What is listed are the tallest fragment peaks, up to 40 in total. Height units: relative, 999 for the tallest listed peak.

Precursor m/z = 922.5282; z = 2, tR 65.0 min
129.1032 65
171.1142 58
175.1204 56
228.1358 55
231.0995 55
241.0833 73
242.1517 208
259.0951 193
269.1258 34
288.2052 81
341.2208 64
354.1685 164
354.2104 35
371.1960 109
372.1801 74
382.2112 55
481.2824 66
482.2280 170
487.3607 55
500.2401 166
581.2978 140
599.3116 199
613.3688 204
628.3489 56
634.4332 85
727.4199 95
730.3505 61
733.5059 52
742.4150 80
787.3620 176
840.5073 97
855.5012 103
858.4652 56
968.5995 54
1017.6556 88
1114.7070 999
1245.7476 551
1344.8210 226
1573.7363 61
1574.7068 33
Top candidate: EELQVMPGNIVFVLKK, probability 99%
Elemental formula: C85H142N20O23S | Monoisotopic mass: 1843.0277 Da | Precursor mass error: +7.6 ppm | Precursor neutral mass: 1843.042 Da | Order not fixed by the main ion series: G8-I10, V13-K16
Ion assignments:
129.1032 65 y1-H2O+
171.1142 58 ?
175.1204 56 ?
228.1358 55 internal QV
231.0995 55 a2+
241.0833 73 b2-H2O+
242.1517 208 internal LQ
259.0951 193 b2+
269.1258 34 internal PGN
288.2052 81 ?
341.2208 64 internal LQV
354.1685 164 b3-H2O+
354.2104 35 ?
371.1960 109 internal ELQ
372.1801 74 b3+
382.2112 55 internal PGNI
481.2824 66 internal PGNIV
482.2280 170 b4-H2O+
487.3607 55 y4+
500.2401 166 b4+
581.2978 140 b5-H2O+
599.3116 199 b5+
613.3688 204 ?
628.3489 56 internal PGNIVF
634.4332 85 y5+
727.4199 95 ?
730.3505 61 b6+
733.5059 52 y6+
742.4150 80 ?
787.3620 176 ?
840.5073 97 ?
855.5012 103 ?
858.4652 56 ?
968.5995 54 ?
1017.6556 88 y9+
1114.7070 999 y10+
1245.7476 551 y11+
1344.8210 226 y12+
1573.7363 61 ?
1574.7068 33 ?

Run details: Organism: Homo sapiens. For digestion, trypsin was used. Peptides were fragmented with HCD.